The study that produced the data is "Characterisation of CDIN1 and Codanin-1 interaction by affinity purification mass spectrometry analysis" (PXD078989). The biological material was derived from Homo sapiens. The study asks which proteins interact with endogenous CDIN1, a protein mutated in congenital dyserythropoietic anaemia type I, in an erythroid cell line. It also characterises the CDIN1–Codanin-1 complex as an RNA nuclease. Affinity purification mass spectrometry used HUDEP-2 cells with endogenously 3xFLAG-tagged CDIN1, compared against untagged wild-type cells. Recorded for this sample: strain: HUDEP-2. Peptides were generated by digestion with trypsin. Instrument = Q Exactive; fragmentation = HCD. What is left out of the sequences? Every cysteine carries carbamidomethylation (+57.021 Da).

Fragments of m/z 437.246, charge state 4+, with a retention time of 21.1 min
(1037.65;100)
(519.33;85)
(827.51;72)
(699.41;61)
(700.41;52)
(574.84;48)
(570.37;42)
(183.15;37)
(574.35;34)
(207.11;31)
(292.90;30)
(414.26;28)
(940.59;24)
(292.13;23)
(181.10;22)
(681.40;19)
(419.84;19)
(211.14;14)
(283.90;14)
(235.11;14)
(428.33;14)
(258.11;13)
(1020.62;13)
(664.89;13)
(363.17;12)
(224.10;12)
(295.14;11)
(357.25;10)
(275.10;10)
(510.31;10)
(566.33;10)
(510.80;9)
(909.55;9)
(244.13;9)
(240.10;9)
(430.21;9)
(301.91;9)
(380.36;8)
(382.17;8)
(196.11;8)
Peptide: SSTAAYQPIKEGRPIK (almost certain)
Share of listed intensity explained: 77%; Bond coverage: 8 of 15; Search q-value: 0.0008; Protein match: RecQ-like DNA helicase BLM (BLM, P54132); Residues: 579-594; Species: Homo sapiens; Precursor neutral mass: 1744.955 Da
Peak annotations: 183.15 is internal-PI-CO, 207.11 is internal-AY-CO, 211.14 is internal-PI, 235.11 is internal-AY, 244.13 is internal-TAA, 258.11 is b3-H2O, 292.13 is internal-YQ, 357.25 is y3, 363.17 is internal-AYQ, 414.26 is y7++, 519.33 is y9++, 570.37 is y5, 574.35 is y10-H2O++, 574.84 is y10-NH3++, 664.89 is y11++, 681.40 is y6-H2O, 699.41 is y6, 700.41 is y12++, 827.51 is y7, 940.59 is y8, 1020.62 is y9-NH3, 1037.65 is y9